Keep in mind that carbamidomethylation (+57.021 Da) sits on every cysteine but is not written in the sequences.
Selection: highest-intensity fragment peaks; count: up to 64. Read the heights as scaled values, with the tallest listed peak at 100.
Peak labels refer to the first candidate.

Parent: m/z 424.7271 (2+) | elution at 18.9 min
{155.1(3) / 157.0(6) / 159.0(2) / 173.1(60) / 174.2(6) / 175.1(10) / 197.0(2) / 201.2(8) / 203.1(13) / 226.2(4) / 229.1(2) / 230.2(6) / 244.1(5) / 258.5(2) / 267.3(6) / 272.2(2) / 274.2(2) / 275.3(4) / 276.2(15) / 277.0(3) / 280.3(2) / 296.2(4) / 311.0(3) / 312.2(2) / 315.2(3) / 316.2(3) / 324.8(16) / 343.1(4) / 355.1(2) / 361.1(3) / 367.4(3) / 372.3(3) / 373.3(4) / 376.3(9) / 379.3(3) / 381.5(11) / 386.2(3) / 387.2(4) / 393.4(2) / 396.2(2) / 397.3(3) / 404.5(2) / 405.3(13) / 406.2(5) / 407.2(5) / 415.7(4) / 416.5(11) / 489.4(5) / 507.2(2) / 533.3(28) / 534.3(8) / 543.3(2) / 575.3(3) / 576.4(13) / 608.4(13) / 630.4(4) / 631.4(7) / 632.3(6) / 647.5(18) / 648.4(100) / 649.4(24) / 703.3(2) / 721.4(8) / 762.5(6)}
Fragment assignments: {"a2": 173.1, "y1": 175.1, "b2": 201.2, "y2": 276.2, "y5^2+": 324.8, "y6^2+": 381.5, "y3-H2O": 387.2, "y3": 405.3, "y3 isotope": 406.2, "precursor-NH3^2+": 416.5, "y4": 533.3, "y4 isotope": 534.3, "y5-H2O": 630.4, "y5-NH3": 631.4, "y5": 648.4, "y5 isotope": 649.4}
Ranking:
1. SIDKETR, high, 99%
Elemental formula: C34H61N11O14
Theoretical neutral mass: 847.4399 Da
Intensity explained: 60%
Bond coverage: 6 of 6

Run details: Enzymatic digestion was performed using trypsin. Fragment spectra were generated by HCD and measured on Orbitrap Fusion Lumos. Low-resolution MS/MS; allow 0.5 m/z on fragment masses.